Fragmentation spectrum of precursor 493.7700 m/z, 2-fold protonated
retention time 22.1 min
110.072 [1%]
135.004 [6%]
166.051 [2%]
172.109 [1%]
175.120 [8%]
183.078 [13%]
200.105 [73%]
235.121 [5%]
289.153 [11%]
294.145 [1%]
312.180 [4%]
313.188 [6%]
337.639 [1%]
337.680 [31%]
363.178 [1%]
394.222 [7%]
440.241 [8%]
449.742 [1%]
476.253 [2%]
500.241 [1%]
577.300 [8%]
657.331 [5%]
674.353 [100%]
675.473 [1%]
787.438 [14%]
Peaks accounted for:
ion	m/z
imm(H)	110.072
a2	172.109
y1	175.120
b2-NH3	183.078
b2	200.105
int. PH	235.121
y4++	289.153
y2	312.180
b3	313.188
y5++	337.680
int. PHQ	363.178
y6++	394.222
y3	440.241
y7-NH3++	449.742
int. PHQH	500.241
y4	577.300
y5-NH3	657.331
y5	674.353
y6	787.438
Suggested sequence: AQIPHQHR (confidence 99%)
PTMs: none; Formula: C42H67N17O11; Mass error: +4.9 ppm; Organism: Homo sapiens; Observed mass: 985.525 Da

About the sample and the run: Source species: Homo sapiens. Acquired with HCD fragmentation.